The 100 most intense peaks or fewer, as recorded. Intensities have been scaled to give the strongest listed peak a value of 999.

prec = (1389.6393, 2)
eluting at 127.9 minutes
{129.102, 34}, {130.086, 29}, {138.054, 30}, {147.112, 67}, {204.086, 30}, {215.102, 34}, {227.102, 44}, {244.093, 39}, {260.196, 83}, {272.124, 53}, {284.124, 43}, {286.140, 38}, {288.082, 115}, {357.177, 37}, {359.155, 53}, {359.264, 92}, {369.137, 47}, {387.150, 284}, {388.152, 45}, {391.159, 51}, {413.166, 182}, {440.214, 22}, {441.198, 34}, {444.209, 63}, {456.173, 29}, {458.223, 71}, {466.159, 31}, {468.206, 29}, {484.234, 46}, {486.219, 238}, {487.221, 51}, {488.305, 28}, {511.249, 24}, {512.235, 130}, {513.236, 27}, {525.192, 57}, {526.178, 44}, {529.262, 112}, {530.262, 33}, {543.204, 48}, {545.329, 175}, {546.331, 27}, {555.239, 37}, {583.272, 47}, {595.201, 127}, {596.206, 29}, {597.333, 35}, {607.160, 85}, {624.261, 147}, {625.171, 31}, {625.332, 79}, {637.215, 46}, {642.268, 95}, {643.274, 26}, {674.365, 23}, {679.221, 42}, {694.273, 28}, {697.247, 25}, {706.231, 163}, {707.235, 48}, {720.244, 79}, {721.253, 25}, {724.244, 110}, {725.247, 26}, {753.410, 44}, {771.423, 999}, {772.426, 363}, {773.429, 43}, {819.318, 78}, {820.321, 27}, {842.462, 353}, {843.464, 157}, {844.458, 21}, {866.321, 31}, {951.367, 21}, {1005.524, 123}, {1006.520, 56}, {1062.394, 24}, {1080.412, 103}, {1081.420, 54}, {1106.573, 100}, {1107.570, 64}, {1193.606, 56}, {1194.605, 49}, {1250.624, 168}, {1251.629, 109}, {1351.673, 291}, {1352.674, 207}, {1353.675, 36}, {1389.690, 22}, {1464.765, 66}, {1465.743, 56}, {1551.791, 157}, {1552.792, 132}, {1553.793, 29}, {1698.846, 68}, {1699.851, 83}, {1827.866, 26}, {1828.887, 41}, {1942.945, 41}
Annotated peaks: y1 at 147.112; y2 at 260.196; y3 at 359.264; y4 at 488.305; y5 at 545.329; y6 at 674.365; y7 at 771.423; y8 at 842.462; y9 at 1005.524; y10 at 1106.573; y11 at 1193.606; y12 at 1250.624; y13 at 1351.673; y14 at 1464.765; y15 at 1551.791; y16 at 1698.846; b2 at 215.102; b3 at 272.124; b4 at 387.150; b5 at 486.219; b6 at 637.215; b7 at 724.244; b9 at 951.367; b10 at 1080.412; y1-H2O at 129.102; y1-NH3 at 130.086; y7-H2O at 753.410; b4-H2O at 369.137; b5-H2O at 468.206; b7-H2O at 706.231; b8-H2O at 819.318; b10-H2O at 1062.394; a4 at 359.155; a5 at 458.223; internal PE at 227.102; internal NE at 244.093; internal PEG at 284.124; internal GEV at 286.140; internal DGD at 288.082; internal LNE at 357.177; internal NEF at 391.159; internal PEGE at 413.166; internal SLNE at 444.209; internal C[+47.9847]SLN at 466.159; internal PEGEV at 512.235; b4 13C at 388.152; b5 13C at 487.221; internal PEGEV 13C at 513.236; y5 13C at 546.331; b7-H2O 13C at 707.235; b7 13C at 725.247; y7 13C at 772.426; y7 13C2 at 773.429; b8-H2O 13C at 820.321; y8 13C at 843.464; y9 13C at 1006.520; b10 13C at 1081.420; y10 13C at 1107.570; y11 13C at 1194.605; y12 13C at 1251.629; y13 13C at 1352.674; y13 13C2 at 1353.675; y15 13C at 1552.792; y15 13C2 at 1553.793; y16 13C at 1699.851
Plausible peptides:
1. VDGDVC[+47.9847]SLNEFSITGSTYAPEGEVLK 90%
Modifications: trioxidation on C6
Calculated monoisotopic mass: 2777.2589 Da
Precursor mass error: +1.8 ppm
Explained intensity: 80%
Cleavages seen: 23 of 25
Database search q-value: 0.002
Protein's organism: Mus musculus
Measured neutral mass: 2777.264 Da

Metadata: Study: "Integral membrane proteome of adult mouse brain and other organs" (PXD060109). The biological source of the sample is Mus musculus. Sample details: genotype: wild type; material: skeletal muscle; extract: integral membrane fraction (carbonate-extracted); time: adult. The digestion used trypsin.